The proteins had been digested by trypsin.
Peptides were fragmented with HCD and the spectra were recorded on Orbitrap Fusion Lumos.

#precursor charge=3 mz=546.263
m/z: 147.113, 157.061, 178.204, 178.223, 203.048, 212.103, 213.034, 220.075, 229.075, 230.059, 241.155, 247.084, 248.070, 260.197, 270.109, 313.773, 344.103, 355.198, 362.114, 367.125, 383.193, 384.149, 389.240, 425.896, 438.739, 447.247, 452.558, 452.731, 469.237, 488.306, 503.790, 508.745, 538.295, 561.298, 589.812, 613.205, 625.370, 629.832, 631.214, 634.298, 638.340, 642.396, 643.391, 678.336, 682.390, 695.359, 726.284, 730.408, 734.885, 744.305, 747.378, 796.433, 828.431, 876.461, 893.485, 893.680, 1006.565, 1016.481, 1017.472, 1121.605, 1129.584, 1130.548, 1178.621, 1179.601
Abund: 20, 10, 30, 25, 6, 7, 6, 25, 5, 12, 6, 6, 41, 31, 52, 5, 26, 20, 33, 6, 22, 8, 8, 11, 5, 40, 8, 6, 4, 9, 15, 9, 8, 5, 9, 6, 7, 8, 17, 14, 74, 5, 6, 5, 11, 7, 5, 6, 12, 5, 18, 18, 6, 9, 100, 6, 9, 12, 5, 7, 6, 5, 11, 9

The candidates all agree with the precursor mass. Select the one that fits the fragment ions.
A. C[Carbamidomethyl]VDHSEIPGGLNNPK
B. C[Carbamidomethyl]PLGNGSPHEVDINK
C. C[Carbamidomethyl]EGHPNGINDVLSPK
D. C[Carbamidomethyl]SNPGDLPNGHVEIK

D
Per candidate, the matched b and y ions number 2 for A, 1 for B, 1 for C and 21 for D.

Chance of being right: 99%
Peak assignments:
147.113	y1
260.197	y2
389.240	y3
488.306	y4
625.370	y5
682.390	y6
796.433	y7
893.485	y8
447.247	y8^2
1006.565	y9
503.790	y9^2
1121.605	y10
561.298	y10^2
1178.621	y11
589.812	y11^2
638.340	y12^2
425.896	y12^3
695.359	y13^2
248.070	b2
362.114	b3
631.214	b6
744.305	b7
876.461	y8-NH3
438.739	y8-NH3^2
629.832	y12-NH3^2
230.059	b2-H2O
344.103	b3-H2O
613.205	b6-H2O
726.284	b7-H2O
220.075	a2
212.103	NP internal
270.109	PGD internal
383.193	PGDL internal
384.149	NPGD internal
634.298	PNGHVE internal